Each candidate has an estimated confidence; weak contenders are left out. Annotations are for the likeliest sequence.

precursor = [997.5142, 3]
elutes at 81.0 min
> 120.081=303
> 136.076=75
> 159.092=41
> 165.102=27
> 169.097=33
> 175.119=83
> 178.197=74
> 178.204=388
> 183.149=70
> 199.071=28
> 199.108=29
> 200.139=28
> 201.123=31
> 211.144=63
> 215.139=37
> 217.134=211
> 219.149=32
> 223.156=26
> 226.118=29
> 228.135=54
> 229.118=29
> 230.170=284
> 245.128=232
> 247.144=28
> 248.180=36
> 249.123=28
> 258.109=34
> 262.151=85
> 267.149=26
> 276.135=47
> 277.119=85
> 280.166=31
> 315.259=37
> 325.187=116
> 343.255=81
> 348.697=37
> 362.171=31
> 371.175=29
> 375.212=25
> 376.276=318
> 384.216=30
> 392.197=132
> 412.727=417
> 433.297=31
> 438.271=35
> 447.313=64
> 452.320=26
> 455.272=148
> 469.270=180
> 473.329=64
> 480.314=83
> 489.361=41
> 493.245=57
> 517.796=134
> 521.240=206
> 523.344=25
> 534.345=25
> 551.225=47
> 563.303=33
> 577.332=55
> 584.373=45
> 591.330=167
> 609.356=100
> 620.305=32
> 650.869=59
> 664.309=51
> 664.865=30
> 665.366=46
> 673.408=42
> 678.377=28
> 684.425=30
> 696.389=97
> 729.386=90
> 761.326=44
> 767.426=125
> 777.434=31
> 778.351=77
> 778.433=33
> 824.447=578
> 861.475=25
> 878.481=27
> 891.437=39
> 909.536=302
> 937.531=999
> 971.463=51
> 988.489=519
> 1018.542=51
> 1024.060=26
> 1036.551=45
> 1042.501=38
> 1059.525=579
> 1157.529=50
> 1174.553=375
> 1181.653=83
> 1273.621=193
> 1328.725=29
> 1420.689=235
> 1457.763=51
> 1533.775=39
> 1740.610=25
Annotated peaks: y1 at 175.12, y2 at 262.15, y4 at 551.23, y5 at 664.31, y6 at 778.35, y7 at 891.44, y8 at 988.49, y9 at 1059.53, y10 at 1174.55, y11 at 1273.62, y12 at 1420.69, y13 at 1533.78, b1 at 343.26, b2 at 480.31, b3 at 609.36, b4 at 696.39, b4++ at 348.70, b5 at 767.43, b5++ at 384.22, b6 at 824.45, b6++ at 412.73, b7 at 937.53, b7++ at 469.27, b8++ at 517.80, b9 at 1181.65, b9++ at 591.33, b10 at 1328.73, b10++ at 664.87, b11 at 1457.76, b11++ at 729.39, y6-NH3 at 761.33, y8-NH3 at 971.46, y9-NH3 at 1042.50, y10-NH3 at 1157.53, b4-H2O at 678.38, b5-H2O++ at 375.21, a1 at 315.26, a2 at 452.32, a7 at 909.54, internal AP at 169.10, internal LP-CO at 183.15, internal LN-CO at 200.14, internal LP at 211.14, internal PF-CO at 217.13, internal FV-CO at 219.15, internal LN at 228.14, internal PF at 245.13, internal FV at 247.14, internal FE-CO at 249.12, internal FE at 277.12, internal PLN at 325.19, internal FVD at 362.17, internal PFF at 392.20, internal PLNI at 438.27, internal PFFE at 521.24, imm F at 120.08, cleaved tag at 230.17, b10++ M+1 at 665.37
Putative peptide: (tmt)-IHESAGLPFFEIFVDAPLNIC(cam)ESR
P(correct): 0.99
Competing matches: none
Mass error: -0.1 ppm | Cleavages seen: 22 of 23 | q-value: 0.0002

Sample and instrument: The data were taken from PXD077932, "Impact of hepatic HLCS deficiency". Species: Mus musculus. Sample conditions: run type: fraction series; material: liver; genotype: Hlcs floxed; time: 24 h fasted; tmt mix: eGFP-injected control and iCre-injected Hlcs liver knockout; fraction: 11. Digest: trypsin. Instrument: Orbitrap Fusion Lumos, HCD.